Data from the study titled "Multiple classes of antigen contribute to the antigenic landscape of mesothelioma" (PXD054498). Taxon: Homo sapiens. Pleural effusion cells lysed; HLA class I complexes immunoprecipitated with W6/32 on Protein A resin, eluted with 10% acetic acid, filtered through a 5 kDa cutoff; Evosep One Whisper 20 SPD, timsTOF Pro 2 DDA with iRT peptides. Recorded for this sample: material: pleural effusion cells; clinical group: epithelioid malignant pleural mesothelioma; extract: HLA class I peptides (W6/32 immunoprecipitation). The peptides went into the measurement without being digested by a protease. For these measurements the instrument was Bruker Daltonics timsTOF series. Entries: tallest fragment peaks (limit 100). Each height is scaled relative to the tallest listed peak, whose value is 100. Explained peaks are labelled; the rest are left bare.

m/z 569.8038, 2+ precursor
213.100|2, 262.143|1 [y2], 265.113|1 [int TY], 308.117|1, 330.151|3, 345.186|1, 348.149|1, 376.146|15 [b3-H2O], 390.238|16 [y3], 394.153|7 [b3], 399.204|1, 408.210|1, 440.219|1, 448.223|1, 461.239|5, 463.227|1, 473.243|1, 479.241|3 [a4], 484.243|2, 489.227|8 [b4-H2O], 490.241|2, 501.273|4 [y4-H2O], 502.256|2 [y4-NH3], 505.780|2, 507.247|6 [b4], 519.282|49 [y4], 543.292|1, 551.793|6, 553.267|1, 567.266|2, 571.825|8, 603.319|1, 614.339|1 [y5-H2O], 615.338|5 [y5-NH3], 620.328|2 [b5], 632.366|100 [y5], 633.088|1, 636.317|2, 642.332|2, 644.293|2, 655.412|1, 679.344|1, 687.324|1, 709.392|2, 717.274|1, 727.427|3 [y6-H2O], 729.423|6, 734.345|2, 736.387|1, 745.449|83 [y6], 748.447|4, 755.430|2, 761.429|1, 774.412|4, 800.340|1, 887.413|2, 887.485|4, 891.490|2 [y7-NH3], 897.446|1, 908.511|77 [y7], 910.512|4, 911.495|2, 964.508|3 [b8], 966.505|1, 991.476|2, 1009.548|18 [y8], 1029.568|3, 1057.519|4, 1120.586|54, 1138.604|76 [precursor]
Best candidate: ETYLLEKSR (99%)
Molecular formula: C50H83N13O17 | Explained intensity: 75% | Cleavages seen: 8 of 8 | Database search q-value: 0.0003 | Order not fixed by the main ion series: none